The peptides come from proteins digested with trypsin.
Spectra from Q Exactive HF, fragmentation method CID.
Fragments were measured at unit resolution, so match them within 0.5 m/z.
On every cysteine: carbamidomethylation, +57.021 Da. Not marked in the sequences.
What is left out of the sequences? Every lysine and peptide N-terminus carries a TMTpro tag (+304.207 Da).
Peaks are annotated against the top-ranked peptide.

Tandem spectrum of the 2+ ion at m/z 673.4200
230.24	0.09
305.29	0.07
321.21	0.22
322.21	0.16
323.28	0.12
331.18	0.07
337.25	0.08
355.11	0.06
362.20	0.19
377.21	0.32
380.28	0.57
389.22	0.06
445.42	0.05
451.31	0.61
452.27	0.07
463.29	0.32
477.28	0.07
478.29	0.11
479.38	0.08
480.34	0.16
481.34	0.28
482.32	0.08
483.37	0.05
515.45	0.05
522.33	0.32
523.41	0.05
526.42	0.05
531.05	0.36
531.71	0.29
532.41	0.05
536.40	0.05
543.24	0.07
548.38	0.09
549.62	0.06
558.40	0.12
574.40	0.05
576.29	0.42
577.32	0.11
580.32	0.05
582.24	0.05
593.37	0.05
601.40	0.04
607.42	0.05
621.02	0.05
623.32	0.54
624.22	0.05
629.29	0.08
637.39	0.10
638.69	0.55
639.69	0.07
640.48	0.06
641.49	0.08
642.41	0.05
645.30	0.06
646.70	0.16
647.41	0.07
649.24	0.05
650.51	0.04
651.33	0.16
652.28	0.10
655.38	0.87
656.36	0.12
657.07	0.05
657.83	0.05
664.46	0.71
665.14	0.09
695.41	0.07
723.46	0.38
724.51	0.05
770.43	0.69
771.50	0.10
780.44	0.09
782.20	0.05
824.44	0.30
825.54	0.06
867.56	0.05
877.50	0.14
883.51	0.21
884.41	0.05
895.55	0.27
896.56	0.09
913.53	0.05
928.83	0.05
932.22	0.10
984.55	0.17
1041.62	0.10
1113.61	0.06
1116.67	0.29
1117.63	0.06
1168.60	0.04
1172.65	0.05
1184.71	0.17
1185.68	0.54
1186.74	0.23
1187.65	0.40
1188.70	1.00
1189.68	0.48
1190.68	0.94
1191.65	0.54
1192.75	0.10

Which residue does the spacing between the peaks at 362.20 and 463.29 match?
The interval measures 101.09 and matches threonine (T), residue mass 101.05.

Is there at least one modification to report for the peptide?
No modification to report.

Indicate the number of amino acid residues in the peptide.
7 residues.

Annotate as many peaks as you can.
362.20 b_1
451.31 y_1
452.27 y_1 13C
463.29 b_2
522.33 y_2
523.41 y_2 13C
548.38 a_3
558.40 b_3-H2O
576.29 b_3
577.32 b_3 13C
623.32 y_3
624.22 y_3 13C
664.46 precursor-H2O++
695.41 a_4
723.46 b_4
724.51 b_4 13C
770.43 y_4
771.50 y_4 13C
824.44 b_5
825.54 b_5 13C
877.50 b_6-H2O
883.51 y_5
884.41 y_5 13C
895.55 b_6
896.56 b_6 13C
984.55 y_6

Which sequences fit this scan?
GTIFTAK [99%]

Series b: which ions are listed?
b1, b2, b3, b4, b5 and b6.

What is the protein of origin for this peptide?
Mitotic checkpoint serine/threonine-protein kinase BUB1 (BUB1, O43683), residues 959 to 965.